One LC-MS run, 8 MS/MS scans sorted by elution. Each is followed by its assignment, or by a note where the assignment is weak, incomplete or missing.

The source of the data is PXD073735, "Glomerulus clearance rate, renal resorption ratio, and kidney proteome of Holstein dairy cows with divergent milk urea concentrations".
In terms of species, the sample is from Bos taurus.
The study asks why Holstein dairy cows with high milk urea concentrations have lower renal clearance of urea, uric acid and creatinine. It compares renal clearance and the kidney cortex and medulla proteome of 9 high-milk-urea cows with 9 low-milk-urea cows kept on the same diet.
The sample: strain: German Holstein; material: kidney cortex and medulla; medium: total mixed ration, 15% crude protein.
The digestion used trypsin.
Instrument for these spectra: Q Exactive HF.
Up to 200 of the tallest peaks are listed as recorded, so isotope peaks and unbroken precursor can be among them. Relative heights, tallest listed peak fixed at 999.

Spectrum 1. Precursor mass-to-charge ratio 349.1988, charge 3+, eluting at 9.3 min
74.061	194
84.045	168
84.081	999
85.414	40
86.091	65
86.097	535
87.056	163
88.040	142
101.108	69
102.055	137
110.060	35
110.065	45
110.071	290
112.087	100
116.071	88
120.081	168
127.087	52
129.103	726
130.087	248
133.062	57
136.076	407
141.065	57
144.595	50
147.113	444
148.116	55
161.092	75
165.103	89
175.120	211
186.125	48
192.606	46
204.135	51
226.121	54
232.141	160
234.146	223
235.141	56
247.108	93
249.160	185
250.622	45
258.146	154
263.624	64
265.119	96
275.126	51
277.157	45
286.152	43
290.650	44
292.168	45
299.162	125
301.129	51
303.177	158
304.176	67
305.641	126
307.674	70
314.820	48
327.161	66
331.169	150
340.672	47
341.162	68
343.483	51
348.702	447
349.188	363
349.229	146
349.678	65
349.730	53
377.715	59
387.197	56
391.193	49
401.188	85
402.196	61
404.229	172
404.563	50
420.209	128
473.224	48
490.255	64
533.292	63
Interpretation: no peptide assigned
Observed mass: 1044.575 Da

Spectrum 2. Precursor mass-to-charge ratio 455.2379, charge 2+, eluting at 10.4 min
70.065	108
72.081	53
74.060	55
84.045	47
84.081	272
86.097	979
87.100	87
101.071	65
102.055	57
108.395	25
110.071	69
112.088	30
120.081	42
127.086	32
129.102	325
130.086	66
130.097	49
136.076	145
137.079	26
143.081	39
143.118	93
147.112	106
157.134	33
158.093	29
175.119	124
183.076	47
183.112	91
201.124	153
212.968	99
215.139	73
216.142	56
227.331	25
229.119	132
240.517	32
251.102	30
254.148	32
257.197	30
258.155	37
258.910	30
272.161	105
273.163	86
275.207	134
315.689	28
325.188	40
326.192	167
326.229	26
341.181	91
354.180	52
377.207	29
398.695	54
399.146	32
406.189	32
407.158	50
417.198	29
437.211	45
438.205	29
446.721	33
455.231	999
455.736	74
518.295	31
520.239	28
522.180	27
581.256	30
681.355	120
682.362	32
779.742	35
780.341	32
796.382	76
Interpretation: LDYQDKK
Probability correct: 90%
Monoisotopic mass: 908.4603 Da
Cleavages seen: 6 of 6
Observed mass: 908.461 Da
Fragment assignments:
84.045  Q-NH3 immonium
84.081  K-NH3 immonium
86.097  L/I immonium
87.100  L/I immonium 13C
101.071  Q immonium
129.102  y1-H2O+
130.086  y1-NH3+
136.076  Y immonium
137.079  Y immonium 13C
147.112  y1+
201.124  a2+
229.119  b2+
257.197  y2-H2O+
275.207  y2+
341.181  y5++
398.695  y6++
407.158  internal DYQ
446.721  p-NH3++
518.295  y4+
520.239  b4+
522.180  internal DYQD
681.355  y5+
682.362  y5+ 13C
796.382  y6+

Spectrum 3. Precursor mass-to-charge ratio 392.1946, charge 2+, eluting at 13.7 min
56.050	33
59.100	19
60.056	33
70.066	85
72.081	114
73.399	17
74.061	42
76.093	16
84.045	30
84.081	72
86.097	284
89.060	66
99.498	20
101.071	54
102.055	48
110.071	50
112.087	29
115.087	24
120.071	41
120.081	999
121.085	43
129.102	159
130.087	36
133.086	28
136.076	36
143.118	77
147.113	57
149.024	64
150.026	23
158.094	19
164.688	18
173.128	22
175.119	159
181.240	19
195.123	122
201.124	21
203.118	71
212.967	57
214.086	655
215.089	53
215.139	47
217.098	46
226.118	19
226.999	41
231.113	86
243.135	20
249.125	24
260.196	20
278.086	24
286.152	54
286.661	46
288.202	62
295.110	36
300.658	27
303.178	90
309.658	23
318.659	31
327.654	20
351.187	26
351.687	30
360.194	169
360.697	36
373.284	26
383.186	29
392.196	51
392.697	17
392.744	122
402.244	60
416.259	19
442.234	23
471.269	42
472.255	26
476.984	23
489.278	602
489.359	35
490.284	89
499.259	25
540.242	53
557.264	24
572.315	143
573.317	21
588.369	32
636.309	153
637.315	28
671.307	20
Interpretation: unassigned
Observed mass: 782.375 Da

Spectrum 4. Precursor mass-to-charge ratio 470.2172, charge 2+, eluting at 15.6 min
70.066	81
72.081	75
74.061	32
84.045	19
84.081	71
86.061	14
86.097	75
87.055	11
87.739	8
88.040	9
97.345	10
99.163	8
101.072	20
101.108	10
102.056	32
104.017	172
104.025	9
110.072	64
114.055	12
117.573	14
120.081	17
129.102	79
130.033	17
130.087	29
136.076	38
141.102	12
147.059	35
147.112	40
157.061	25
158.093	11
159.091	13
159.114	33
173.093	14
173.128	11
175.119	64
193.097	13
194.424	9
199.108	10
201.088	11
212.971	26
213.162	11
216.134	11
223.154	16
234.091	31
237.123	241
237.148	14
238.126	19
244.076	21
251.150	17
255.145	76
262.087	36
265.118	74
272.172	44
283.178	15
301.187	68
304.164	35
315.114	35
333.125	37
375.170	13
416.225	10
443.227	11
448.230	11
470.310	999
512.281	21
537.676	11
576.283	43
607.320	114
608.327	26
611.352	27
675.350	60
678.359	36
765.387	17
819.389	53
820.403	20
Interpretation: unassigned
Observed mass: 938.420 Da

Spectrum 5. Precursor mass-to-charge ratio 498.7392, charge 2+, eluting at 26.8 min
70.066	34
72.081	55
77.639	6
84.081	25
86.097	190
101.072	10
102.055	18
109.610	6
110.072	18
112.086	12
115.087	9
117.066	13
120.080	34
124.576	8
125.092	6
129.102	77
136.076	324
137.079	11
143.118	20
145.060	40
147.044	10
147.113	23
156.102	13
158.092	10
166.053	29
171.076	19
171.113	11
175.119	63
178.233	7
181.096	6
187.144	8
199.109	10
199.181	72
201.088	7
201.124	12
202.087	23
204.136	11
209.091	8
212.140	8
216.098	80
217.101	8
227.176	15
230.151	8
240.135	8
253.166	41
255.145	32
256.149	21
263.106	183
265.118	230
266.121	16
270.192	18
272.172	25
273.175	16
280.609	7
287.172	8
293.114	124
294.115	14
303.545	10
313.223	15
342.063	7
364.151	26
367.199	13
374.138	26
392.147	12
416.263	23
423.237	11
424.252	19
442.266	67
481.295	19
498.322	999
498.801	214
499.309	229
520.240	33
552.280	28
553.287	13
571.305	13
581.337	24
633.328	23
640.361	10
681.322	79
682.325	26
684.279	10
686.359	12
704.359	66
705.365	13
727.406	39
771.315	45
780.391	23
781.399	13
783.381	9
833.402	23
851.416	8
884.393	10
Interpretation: none found
Observed mass: 995.464 Da

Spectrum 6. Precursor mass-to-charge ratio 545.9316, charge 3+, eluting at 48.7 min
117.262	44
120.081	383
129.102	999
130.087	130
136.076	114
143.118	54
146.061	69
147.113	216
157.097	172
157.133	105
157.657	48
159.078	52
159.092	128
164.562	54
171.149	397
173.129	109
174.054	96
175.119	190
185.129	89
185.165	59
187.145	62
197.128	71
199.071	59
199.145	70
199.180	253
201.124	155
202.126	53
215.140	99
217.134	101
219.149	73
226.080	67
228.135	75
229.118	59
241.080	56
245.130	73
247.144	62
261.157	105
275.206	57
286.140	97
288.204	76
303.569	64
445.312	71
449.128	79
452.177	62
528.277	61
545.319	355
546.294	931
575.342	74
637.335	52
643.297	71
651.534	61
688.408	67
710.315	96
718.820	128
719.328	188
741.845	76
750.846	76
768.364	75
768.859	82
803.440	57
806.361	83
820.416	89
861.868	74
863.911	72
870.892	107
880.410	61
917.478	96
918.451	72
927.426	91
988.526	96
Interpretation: not identified
Observed mass: 1634.773 Da

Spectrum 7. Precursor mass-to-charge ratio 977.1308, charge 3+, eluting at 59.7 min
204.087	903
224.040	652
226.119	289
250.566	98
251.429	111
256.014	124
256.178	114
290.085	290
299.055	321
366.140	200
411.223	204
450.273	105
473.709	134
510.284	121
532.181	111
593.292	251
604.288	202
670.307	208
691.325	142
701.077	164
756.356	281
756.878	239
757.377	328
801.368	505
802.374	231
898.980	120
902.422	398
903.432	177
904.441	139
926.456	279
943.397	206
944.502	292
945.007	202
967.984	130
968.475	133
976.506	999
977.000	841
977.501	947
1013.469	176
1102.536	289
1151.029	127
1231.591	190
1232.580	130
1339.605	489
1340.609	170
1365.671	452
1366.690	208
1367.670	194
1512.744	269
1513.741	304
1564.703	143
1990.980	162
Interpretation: RNEDLQLGPLGGDPQPESSTFSPTDSGK
Probability correct: 90%
Monoisotopic mass: 2928.3737 Da
Cleavages seen: 7 of 27
Observed mass: 2928.371 Da
Fragment assignments:
604.288  y6+
670.307  y13++
691.325  y7+
756.356  b6+
926.456  b8+
1339.605  y13+
1340.609  y13+ 13C
1365.671  b13+
1564.703  y15+
1990.980  b19+

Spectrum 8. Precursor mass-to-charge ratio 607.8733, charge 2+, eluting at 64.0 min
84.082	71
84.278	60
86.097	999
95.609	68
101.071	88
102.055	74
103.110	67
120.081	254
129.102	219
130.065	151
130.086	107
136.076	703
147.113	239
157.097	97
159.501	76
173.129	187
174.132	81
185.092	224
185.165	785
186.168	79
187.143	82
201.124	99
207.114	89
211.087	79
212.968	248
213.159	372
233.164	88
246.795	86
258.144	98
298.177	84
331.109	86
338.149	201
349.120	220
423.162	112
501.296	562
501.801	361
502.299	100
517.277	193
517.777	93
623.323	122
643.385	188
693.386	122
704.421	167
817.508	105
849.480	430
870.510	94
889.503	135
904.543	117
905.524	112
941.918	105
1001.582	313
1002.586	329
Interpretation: unassigned
Observed mass: 1213.732 Da